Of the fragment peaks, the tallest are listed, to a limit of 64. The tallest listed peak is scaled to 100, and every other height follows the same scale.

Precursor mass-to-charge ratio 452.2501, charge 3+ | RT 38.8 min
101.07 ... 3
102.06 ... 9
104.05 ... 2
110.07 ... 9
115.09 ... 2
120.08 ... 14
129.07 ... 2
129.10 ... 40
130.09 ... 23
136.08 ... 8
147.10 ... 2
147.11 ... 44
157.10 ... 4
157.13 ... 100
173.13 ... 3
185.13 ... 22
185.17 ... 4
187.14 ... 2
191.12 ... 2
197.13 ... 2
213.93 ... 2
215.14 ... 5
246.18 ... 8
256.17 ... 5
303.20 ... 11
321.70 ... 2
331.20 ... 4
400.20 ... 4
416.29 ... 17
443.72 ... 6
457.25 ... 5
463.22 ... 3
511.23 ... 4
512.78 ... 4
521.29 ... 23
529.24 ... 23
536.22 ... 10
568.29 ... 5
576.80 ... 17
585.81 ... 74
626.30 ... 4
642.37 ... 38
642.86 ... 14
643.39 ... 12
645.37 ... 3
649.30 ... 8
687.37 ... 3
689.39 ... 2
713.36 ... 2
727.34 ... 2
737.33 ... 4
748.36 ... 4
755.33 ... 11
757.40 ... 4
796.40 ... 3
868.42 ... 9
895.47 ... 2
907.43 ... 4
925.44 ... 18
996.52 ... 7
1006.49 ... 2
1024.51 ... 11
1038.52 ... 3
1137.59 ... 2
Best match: ALEQRDPELGVK, near certain
Mods: none
Monoisotopic mass: 1353.7252 Da
Mass error: +2.4 ppm
Share of listed intensity explained: 63%
Cleavage: one end was not made by the enzyme
Peak labels: 157.13 -> a2, 585.81 -> y10++, 147.11 -> y1, 129.10 -> y1-H2O, 529.24 -> internal-EQRD, 130.09 -> y1-NH3, 521.29 -> y9++, 185.13 -> b2, 576.80 -> y10-H2O++, 416.29 -> y4, 303.20 -> y3, 102.06 -> Imm-E, 246.18 -> y2, 457.25 -> y8++, 157.10 -> internal-GV, 400.20 -> internal-QRD, 512.78 -> y9-NH3++, 757.40 -> y7, 101.07 -> Imm-Q, 321.70 -> y6++, 713.36 -> b6

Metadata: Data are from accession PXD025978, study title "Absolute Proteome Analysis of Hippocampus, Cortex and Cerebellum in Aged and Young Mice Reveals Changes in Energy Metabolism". Source organism: Mus musculus. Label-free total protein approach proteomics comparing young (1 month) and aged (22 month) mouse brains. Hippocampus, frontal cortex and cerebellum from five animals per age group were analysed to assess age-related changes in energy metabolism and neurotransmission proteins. Conditions of this sample: strain: C57BL/10J; extract: SDS lysate, MED FASP LysC and trypsin digest. Protease for the digest: trypsin. Measured on Q Exactive HF (HCD).